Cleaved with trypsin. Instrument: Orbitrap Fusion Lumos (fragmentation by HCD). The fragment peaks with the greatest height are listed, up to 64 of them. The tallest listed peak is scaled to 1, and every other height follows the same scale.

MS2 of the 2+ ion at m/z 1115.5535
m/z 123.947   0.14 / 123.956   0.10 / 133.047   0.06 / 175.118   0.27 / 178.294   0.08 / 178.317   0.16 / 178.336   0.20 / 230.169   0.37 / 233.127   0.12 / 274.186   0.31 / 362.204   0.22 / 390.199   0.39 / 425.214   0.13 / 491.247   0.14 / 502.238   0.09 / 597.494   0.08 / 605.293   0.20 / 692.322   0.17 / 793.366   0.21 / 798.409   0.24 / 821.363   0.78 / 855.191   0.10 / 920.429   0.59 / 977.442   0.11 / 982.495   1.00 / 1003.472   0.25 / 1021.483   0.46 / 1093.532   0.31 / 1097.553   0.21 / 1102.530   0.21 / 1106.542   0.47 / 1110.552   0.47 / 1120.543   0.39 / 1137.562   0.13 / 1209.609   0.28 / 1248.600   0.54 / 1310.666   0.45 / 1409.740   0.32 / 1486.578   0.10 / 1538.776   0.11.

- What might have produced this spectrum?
  [TMT6plex]-C[Carbamidomethyl]TNSEVTVQPSPYLSYR (confidence 0.99)

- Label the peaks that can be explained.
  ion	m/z
y8+	982.495
b5+	821.363
b6+	920.429
b9+	1248.600
y9+	1110.552
precursor-H2O++	1106.542
b7+	1021.483
y11+	1310.666
b8+	1120.543
b1+	390.199
tag ion	230.169
y12+	1409.740
y9-NH3+	1093.532
y10+	1209.609
y1+	175.118
b7-H2O+	1003.472
y6+	798.409
a1+	362.204
b8-H2O+	1102.530
a5+	793.366
b3+	605.293
b4+	692.322
b2+	491.247
y3+	425.214
y13+	1538.776

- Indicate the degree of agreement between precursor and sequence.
  Expected m/z 1115.5542; deviation -0.6 ppm.